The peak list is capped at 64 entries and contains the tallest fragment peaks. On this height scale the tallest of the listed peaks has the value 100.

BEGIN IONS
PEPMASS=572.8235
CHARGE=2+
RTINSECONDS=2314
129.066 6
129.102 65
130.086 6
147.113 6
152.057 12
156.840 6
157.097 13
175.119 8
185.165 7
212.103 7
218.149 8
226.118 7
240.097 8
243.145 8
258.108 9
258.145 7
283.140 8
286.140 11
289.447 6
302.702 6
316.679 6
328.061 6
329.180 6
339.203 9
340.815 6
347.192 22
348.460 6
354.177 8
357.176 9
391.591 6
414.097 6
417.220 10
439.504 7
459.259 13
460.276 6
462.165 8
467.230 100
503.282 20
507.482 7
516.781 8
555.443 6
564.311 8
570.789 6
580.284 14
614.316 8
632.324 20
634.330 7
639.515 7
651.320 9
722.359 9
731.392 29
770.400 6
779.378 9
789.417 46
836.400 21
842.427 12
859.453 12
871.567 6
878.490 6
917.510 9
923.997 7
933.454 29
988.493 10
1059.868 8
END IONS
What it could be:
- LNKPMTLAEK 0.99
Formula: C50H89N13O15S | Calculated monoisotopic mass: 1143.6322 Da | Precursor mass error: +0.2 ppm | Organism: Chlamydomonas reinhardtii | Precursor neutral mass: 1143.632 Da | Order not fixed by the main ion series: L1-N2, P4-T6, A8-E9
Peaks accounted for: 147.113: y1+ +K; 347.192: y3+ +AE; 460.276: y4+ +L; 789.417: y7+ +PMT; 917.510: y8+ +K; 459.259: y8++; 129.102: y1-H2O+; 130.086: y1-NH3+; 258.145: y2-H2O+; 329.180: y3-H2O+; 339.203: b3-NH3+; 564.311: prec-NH3++

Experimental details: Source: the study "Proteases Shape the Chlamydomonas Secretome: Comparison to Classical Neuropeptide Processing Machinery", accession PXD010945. Origin (species): Chlamydomonas reinhardtii. Sample conditions: material: soluble secretome of mating gametes; extract: SDS-PAGE gel slice, tryptic digest. Proteolysis was carried out with trypsin. The measurements were made on Orbitrap Fusion.